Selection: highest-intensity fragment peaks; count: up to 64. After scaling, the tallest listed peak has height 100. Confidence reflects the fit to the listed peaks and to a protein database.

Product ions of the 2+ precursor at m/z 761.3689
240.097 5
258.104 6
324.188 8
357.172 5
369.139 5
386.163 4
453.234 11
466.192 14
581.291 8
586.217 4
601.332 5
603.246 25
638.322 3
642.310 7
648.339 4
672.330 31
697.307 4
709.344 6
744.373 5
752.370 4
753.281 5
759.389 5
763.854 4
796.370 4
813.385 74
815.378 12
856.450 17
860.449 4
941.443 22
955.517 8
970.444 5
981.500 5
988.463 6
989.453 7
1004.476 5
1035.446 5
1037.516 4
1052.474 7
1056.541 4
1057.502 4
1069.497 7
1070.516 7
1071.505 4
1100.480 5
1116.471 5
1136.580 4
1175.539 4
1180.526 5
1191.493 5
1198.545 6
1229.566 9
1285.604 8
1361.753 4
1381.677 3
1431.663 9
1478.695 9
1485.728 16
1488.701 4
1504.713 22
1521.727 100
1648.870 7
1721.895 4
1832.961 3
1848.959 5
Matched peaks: 324.188 = b3, 386.163 = int(EQQ), 453.234 = b4, 466.192 = y3, 581.291 = b5, 586.217 = y4-NH3, 603.246 = y4, 709.344 = b6, 752.370 = p-H2O 2+, 796.370 = y6-NH3, 813.385 = y6, 941.443 = y7, 1052.474 = y8-NH3, 1056.541 = b9, 1069.497 = y8, 1180.526 = y9-H2O, 1198.545 = y9, 1521.727 = p
Likeliest peptide: [-17.0265]-QLVEQQPIHMC[+57.0215]R, probability 0.99
Modified residues: cyclisation to pyroglutamate on the N-terminus and carbamidomethylation on C11; Formula: C64H104N20O19S2; Bond coverage: 6 of 11; Species: Mus musculus; Observed mass: 1520.723 Da

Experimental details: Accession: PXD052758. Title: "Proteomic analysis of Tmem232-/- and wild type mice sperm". The specimen is from Mus musculus. The sample: material: sperm from caudal epididymis; time: 8 weeks old; multiplexed genotypes: Tmem232 knockout and wild type. The proteins underwent trypsin digestion. Instrument for these spectra: timsTOF Pro. Fragment peaks have been charge-reduced to 1+ wherever their charge could be determined.